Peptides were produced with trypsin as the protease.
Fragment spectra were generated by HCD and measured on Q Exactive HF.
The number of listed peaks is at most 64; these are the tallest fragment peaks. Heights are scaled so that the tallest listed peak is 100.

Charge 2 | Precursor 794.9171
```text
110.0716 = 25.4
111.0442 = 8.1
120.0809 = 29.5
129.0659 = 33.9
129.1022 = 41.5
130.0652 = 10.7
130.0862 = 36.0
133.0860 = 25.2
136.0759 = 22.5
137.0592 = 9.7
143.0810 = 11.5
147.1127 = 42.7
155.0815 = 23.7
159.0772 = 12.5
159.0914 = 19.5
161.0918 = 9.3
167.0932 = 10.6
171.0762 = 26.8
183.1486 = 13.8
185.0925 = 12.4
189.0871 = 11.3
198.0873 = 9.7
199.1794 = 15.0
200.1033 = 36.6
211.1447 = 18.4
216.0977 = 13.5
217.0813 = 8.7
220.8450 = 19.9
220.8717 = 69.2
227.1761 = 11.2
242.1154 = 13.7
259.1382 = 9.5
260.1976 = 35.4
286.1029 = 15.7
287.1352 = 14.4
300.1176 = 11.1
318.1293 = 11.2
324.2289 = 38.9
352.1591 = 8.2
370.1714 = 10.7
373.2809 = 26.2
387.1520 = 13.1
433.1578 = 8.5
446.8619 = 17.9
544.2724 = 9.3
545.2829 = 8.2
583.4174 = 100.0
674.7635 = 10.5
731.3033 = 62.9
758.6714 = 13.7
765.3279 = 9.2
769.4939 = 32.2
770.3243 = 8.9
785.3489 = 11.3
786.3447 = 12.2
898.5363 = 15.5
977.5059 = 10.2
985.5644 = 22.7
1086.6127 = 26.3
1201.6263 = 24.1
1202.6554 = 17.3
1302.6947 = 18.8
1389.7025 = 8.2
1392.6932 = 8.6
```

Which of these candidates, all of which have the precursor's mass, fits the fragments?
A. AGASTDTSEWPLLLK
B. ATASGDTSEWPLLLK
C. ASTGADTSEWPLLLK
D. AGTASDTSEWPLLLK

Choose A, AGASTDTSEWPLLLK. Count the b and y ions that match: 14 for A, 9 for B, 10 for C and 10 for D.

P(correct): 0.99
Ion assignments: y5 = 583.4174; y1 = 147.1127; y1-H2O = 129.1022; int. PLL = 324.2289; b3 = 200.1033; y1-NH3 = 130.0862; y2 = 260.1976; b2 = 129.0659; y6 = 769.4939; y9 = 1086.6127; y3 = 373.2809; y10 = 1201.6263; y8 = 985.5644; immonium W = 159.0914; y11 = 1302.6947; y7 = 898.5363; b4 = 287.1352; int. GAS = 216.0977; int. TDT = 318.1293; int. TDT-H2O = 300.1176; b5-H2O = 370.1714; int. GAS-H2O = 198.0873; a4 = 259.1382; int. DTSE = 433.1578; y12 = 1389.7025